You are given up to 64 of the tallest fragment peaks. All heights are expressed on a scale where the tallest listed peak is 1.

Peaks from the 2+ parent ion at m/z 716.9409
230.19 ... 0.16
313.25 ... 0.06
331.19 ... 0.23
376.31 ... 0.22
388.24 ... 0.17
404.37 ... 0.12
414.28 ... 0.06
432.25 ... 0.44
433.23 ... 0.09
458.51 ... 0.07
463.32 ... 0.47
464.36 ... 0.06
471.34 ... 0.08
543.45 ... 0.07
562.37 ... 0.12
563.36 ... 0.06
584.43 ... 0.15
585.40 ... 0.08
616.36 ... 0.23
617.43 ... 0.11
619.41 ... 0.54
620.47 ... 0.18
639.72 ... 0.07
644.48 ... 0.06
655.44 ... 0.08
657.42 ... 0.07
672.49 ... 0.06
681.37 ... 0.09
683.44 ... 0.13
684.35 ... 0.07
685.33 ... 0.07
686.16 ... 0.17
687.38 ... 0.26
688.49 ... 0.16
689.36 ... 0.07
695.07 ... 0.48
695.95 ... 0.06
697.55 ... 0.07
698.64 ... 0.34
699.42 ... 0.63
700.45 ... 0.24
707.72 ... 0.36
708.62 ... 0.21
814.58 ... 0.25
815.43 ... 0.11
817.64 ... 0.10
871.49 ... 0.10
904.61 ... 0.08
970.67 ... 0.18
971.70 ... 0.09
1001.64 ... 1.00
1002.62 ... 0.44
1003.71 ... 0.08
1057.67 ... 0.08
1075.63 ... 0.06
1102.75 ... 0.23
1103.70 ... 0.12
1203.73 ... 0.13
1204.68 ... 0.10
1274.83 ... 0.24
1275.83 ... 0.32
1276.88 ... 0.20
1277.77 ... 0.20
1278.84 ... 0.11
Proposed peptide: [+229.1629]-TTPSVVGVSK[+229.1629]
Assignment confidence: 99%
PTMs: a TMT 6/10/11-plex tag on the N-terminus and a TMT 6/10/11-plex tag on K10; Molecular formula: C58[13C]8H115N13[15N]2O19; Intensity explained: 52%; Bond coverage: 8 of 9; Observed mass: 1431.867 Da
Interpreted peaks:
230.19 ... 0.16 (?)
313.25 ... 0.06 (?)
331.19 ... 0.23 (b_1)
376.31 ... 0.22 (y_1)
388.24 ... 0.17 (?)
404.37 ... 0.12 (a_2)
414.28 ... 0.06 (b_2-18)
432.25 ... 0.44 (b_2)
433.23 ... 0.09 (b_2 13C)
458.51 ... 0.07 (?)
463.32 ... 0.47 (y_2)
464.36 ... 0.06 (y_2 13C)
471.34 ... 0.08 (?)
543.45 ... 0.07 (?)
562.37 ... 0.12 (y_3)
563.36 ... 0.06 (?)
584.43 ... 0.15 (?)
585.40 ... 0.08 (?)
616.36 ... 0.23 (b_4)
617.43 ... 0.11 (b_4 13C)
619.41 ... 0.54 (y_4)
620.47 ... 0.18 (y_4 13C)
639.72 ... 0.07 (?)
644.48 ... 0.06 (?)
655.44 ... 0.08 (?)
657.42 ... 0.07 (?)
672.49 ... 0.06 (?)
681.37 ... 0.09 (?)
683.44 ... 0.13 (?)
684.35 ... 0.07 (?)
685.33 ... 0.07 (?)
686.16 ... 0.17 (?)
687.38 ... 0.26 (?)
688.49 ... 0.16 (?)
689.36 ... 0.07 (?)
695.07 ... 0.48 (?)
695.95 ... 0.06 (?)
697.55 ... 0.07 (b_5-18)
698.64 ... 0.34 (?)
699.42 ... 0.63 (?)
700.45 ... 0.24 (?)
707.72 ... 0.36 (p-18^2)
708.62 ... 0.21 (?)
814.58 ... 0.25 (b_6)
815.43 ... 0.11 (b_6 13C)
817.64 ... 0.10 (y_6)
871.49 ... 0.10 (b_7)
904.61 ... 0.08 (y_7)
970.67 ... 0.18 (b_8)
971.70 ... 0.09 (b_8 13C)
1001.64 ... 1.00 (y_8)
1002.62 ... 0.44 (y_8 13C)
1003.71 ... 0.08 (?)
1057.67 ... 0.08 (b_9)
1075.63 ... 0.06 (?)
1102.75 ... 0.23 (y_9)
1103.70 ... 0.12 (y_9 13C)
1203.73 ... 0.13 (?)
1204.68 ... 0.10 (?)
1274.83 ... 0.24 (?)
1275.83 ... 0.32 (?)
1276.88 ... 0.20 (?)
1277.77 ... 0.20 (?)
1278.84 ... 0.11 (?)

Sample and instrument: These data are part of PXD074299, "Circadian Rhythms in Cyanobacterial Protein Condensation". Organism(s): Synechococcus elongatus PCC 7942 = FACHB-805. The sample: strain: PCC 7942; time: dusk; extract: soluble supernatant fraction. Peptides were produced with trypsin as the protease. Acquisition: CID on Orbitrap Fusion Lumos. Fragment m/z values are accurate only to about 0.5.